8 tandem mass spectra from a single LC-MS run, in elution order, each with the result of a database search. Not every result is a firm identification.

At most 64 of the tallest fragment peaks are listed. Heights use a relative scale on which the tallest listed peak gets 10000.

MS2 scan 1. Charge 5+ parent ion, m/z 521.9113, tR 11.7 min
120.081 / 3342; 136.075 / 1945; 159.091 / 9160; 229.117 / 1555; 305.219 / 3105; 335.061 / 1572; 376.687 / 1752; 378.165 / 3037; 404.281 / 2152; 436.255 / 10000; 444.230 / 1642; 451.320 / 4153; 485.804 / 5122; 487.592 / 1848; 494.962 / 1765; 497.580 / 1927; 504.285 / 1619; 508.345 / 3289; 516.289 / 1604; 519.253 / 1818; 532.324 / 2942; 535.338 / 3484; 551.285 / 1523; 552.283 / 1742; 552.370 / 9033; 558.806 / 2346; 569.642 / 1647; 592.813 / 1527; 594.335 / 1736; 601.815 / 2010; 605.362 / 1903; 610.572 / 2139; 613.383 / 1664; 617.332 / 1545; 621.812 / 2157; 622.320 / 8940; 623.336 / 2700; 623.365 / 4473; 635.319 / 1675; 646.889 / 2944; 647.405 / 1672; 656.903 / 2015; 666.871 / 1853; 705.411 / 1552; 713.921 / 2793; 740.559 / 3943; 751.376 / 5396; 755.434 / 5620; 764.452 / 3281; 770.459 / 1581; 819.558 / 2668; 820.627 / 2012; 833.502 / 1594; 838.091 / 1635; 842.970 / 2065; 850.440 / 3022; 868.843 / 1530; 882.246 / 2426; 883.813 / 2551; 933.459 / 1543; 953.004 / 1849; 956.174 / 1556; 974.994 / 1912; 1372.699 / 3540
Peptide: [TMTpro]-DRLPLAVVGSNTIIEVN[Deamidated]GK[TMTpro] as its M+1 isotope
Estimated confidence: 0.80
Runners-up: nothing close
Peaks accounted for:
  451.320 y1
  485.804 b6++
  508.345 y2
  535.338 b7++
  605.362 y3-H2O
  613.383 b9++
  623.365 y3
  656.903 b10++
  705.411 y4-NH3
  713.921 b11++
  755.434 b12-H2O++
  868.843 precursor+++

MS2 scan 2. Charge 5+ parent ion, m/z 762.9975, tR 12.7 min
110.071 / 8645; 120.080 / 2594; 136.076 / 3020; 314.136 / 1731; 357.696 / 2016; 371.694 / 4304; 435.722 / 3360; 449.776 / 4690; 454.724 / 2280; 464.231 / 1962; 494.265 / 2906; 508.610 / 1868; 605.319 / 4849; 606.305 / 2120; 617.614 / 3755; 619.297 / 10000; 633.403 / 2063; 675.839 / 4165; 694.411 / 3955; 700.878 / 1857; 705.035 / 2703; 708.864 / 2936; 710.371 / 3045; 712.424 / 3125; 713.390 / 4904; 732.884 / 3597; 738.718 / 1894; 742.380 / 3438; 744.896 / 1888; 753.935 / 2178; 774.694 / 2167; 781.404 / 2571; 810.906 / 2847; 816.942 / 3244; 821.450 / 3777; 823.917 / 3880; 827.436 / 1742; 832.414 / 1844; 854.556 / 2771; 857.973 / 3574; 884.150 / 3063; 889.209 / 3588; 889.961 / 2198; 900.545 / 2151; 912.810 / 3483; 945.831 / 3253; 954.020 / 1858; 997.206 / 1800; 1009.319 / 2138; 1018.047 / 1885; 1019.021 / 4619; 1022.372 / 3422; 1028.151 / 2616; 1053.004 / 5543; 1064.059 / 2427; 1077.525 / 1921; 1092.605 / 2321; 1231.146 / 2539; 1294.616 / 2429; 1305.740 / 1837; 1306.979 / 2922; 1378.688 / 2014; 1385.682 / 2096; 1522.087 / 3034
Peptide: [TMTpro]-ANDHQGFYLLNSIIEHMPPESVDQYRK[TMTpro] as its M+1 isotope
Estimated confidence: 0.85
Runners-up: nothing close
Mods: a TMTpro tag on the N-terminus and a TMTpro tag on K27
Formula: C158[13C]14H263N41[15N]4O50S
Bonds covered: 10 of 26
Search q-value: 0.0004
Protein match: Exportin-2 (CSE1L, P55060)
Taxon: Homo sapiens
Peaks accounted for:
  110.071 immonium H
  120.080 immonium F
  136.076 immonium Y
  314.136 internal PES
  371.694 b4++
  435.722 b5++
  449.776 y4++
  464.231 b6++
  605.319 b3
  619.297 b8++
  675.839 b9++
  713.390 y9++
  742.380 b4
  823.917 b12-H2O++
  827.436 y11++
  912.810 y20+++

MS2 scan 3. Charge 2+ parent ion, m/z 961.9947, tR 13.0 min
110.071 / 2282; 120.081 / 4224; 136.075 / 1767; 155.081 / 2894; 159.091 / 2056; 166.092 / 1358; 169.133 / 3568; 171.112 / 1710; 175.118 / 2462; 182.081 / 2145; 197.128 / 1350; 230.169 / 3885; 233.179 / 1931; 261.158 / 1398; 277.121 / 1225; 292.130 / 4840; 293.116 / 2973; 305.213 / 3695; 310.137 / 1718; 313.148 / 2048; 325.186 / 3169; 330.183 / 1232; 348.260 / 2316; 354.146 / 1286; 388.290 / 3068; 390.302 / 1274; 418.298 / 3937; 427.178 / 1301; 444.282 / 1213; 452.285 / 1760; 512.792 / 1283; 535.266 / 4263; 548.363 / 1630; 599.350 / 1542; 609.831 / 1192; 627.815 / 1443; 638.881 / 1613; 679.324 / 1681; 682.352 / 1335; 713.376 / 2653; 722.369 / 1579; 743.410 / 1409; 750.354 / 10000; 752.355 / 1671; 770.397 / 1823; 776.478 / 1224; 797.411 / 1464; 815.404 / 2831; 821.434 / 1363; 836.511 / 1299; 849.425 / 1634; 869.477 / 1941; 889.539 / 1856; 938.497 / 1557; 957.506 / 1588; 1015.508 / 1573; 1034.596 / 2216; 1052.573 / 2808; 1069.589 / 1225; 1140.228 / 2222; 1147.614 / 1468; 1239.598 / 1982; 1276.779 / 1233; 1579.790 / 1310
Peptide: [TMTpro]-ASYSGVSLFSNPVQY
Estimated confidence: 0.75
Runners-up: nothing close
Peaks accounted for:
  120.081 immonium F
  136.075 immonium Y
  182.081 y1
  292.130 y2-H2O
  293.116 y2-NH3
  305.213 cleaved tag
  310.137 y2
  348.260 a1
  713.376 b4
  770.397 b5
  869.477 b6
  938.497 b7-H2O
  1069.589 b8

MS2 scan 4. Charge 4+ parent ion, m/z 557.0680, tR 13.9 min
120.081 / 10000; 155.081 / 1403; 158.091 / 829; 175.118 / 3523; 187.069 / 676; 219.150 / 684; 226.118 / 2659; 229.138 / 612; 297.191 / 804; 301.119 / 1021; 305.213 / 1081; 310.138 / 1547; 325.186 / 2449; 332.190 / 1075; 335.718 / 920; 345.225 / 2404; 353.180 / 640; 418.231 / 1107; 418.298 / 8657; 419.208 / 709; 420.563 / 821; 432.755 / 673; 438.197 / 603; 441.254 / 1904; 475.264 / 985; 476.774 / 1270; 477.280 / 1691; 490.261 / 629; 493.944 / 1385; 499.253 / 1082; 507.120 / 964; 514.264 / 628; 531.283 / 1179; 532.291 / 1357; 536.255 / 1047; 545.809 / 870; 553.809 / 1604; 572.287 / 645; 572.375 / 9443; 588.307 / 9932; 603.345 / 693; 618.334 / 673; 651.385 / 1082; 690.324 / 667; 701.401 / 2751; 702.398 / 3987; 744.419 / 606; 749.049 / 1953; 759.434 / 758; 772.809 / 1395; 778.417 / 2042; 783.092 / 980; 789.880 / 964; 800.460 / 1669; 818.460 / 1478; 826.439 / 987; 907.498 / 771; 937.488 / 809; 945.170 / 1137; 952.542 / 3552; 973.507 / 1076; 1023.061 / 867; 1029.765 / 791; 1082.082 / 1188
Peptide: [TMTpro]-LPGPPDAPGAVFVLGGEGLR as its M+2 isotope
Estimated confidence: 0.90
Runners-up: nothing close
Mods: a TMTpro tag on the N-terminus
Formula: C96[13C]7H164N24[15N]2O28
Bonds covered: 9 of 19
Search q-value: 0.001
Protein match: Chronophin (PDXP, Q96GD0)
Taxon: Homo sapiens
Peaks accounted for:
  120.081 immonium F
  155.081 internal PG
  158.091 y1-NH3
  175.118 y1
  187.069 internal DA
  226.118 internal APG
  305.213 cleaved tag
  310.138 internal PPD
  325.186 internal PGAV
  345.225 y3
  418.298 b1
  438.197 internal PDAPG
  514.264 y5-NH3
  531.283 y5
  532.291 y5 isotope
  572.375 b3
  588.307 y6
  701.401 y7
  800.460 y8
  826.439 y17++
  952.542 b7

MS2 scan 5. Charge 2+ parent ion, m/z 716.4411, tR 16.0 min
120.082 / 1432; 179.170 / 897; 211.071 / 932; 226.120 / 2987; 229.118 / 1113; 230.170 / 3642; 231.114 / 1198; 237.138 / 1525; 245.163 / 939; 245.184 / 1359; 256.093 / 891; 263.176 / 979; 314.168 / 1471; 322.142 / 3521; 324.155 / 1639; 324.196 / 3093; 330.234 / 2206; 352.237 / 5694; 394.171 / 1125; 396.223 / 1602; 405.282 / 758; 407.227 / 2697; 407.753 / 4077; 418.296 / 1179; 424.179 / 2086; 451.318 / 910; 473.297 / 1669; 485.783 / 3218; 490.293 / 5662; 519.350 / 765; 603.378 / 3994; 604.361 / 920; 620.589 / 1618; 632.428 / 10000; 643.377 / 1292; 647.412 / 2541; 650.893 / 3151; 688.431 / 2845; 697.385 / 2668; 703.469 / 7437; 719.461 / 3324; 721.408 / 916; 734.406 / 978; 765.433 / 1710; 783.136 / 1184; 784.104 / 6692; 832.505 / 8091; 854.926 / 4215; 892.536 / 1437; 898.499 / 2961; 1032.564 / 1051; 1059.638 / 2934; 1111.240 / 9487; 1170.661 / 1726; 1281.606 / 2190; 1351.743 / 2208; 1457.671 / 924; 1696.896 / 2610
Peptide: [TMTpro]-LTLAELNQIL
Estimated confidence: 0.99
Runners-up: nothing close
Mods: a TMTpro tag on the N-terminus
Formula: C59[13C]7H115N13[15N]2O19
Bonds covered: 7 of 9
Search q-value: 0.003
Protein match: Glycogen debranching enzyme (AGL, P35573)
Taxon: Homo sapiens
Peaks accounted for:
  245.184 y2
  314.168 internal LAE
  418.296 b1
  519.350 b2
  632.428 b3
  703.469 b4
  832.505 b5
  1059.638 b7
  1170.661 b8-NH3

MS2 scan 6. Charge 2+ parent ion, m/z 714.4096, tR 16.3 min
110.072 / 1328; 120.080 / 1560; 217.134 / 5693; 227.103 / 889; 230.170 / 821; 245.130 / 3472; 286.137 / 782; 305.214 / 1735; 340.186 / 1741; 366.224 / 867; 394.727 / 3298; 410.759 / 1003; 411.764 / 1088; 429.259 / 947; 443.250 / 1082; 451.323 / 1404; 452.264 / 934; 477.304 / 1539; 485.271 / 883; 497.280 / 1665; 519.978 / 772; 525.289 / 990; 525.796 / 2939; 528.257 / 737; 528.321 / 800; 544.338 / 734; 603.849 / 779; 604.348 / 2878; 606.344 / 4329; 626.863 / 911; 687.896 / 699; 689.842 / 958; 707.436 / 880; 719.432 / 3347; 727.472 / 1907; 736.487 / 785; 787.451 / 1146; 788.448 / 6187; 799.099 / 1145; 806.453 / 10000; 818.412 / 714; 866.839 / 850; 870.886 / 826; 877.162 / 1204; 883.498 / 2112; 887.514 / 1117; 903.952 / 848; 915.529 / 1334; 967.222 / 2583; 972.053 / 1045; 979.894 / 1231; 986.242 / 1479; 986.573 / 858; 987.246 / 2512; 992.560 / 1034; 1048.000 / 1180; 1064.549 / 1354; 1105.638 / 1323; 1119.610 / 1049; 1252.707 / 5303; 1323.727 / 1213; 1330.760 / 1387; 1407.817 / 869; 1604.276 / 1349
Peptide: [TMTpro]-TAELSPFIVF
Estimated confidence: 0.50
Runners-up: nothing close
Peaks accounted for:
  120.080 immonium F
  305.214 cleaved tag
  477.304 b2
  606.344 b3
  719.432 b4
  788.448 b5-H2O
  806.453 b5

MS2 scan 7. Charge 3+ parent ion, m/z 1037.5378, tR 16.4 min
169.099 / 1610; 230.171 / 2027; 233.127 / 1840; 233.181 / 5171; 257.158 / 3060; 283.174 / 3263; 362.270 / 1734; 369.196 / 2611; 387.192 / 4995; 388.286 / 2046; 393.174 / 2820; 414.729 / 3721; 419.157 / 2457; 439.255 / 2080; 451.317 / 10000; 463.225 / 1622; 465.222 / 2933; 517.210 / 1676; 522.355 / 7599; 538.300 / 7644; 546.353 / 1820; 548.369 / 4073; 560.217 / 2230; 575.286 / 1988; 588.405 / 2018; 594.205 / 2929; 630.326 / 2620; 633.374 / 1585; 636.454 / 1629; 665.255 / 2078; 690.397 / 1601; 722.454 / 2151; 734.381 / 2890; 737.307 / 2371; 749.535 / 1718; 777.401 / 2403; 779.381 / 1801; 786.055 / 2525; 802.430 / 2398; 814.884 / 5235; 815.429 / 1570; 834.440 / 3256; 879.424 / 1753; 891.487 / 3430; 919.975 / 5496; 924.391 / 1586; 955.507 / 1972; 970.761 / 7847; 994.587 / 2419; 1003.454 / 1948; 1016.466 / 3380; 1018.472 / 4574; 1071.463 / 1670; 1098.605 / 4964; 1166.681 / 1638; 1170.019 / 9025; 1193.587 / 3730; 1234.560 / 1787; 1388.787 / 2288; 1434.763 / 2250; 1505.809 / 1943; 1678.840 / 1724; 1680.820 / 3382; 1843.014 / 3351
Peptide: [TMTpro]-ADGQTPVSMQDMLTYTAMDILAK[TMTpro] as its M+2 isotope
Estimated confidence: 0.75
Runners-up: nothing close
Peaks accounted for:
  451.317 y1
  522.355 y2
  777.401 b5
  955.507 b7-H2O
  994.587 y6
  1166.681 y8

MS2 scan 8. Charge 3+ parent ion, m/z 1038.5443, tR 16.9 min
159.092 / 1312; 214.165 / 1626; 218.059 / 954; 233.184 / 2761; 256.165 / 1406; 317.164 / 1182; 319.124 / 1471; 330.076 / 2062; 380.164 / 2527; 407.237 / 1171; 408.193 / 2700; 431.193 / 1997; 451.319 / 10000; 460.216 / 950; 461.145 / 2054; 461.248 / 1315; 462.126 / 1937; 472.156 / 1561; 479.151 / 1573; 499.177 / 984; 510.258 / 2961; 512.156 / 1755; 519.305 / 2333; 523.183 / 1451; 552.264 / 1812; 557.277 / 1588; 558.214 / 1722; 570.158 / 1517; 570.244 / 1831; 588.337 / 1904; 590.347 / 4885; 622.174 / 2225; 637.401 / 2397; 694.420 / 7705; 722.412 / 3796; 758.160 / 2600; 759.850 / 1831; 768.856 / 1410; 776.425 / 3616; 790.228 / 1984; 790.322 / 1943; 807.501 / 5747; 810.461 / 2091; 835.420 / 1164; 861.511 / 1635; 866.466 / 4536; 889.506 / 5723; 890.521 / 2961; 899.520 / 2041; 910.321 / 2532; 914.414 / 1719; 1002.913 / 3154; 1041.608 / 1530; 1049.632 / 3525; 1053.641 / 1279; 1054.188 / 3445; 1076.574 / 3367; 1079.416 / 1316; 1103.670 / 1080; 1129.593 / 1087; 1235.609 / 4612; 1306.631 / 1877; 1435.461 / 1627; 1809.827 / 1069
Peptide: [TMTpro]-DVAWLGEC[Carbamidomethyl]DQGC[Carbamidomethyl]LALAELLGWK[TMTpro] as its M+1 isotope
Estimated confidence: 0.90
Runners-up: nothing close
Mods: a TMTpro tag on the N-terminus, carbamidomethylation on C8, carbamidomethylation on C12 and a TMTpro tag on K22
Formula: C127[13C]14H220N30[15N]4O40S2
Bonds covered: 10 of 21
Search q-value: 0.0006
Protein match: NAD-dependent protein deacetylase sirtuin-2 (SIRT2, Q8IXJ6)
Taxon: Homo sapiens
Peaks accounted for:
  159.092 immonium W
  256.165 internal ALA
  451.319 y1
  461.145 internal C[Carbamidomethyl]DQG
  462.126 internal GEC[Carbamidomethyl]D
  519.305 b2
  590.347 b3
  637.401 y2
  694.420 y3
  776.425 b4
  807.501 y4
  861.511 a5
  889.506 b5
  1049.632 y6
  1235.609 b8

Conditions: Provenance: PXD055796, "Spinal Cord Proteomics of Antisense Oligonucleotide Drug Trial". The sample originates from Homo sapiens. Experimental condition: run type: fraction series; material: spinal cord tissue; extract: high-pH reversed-phase peptide fraction; fraction: 05. Protease: trypsin. Setup: Orbitrap Astral, HCD.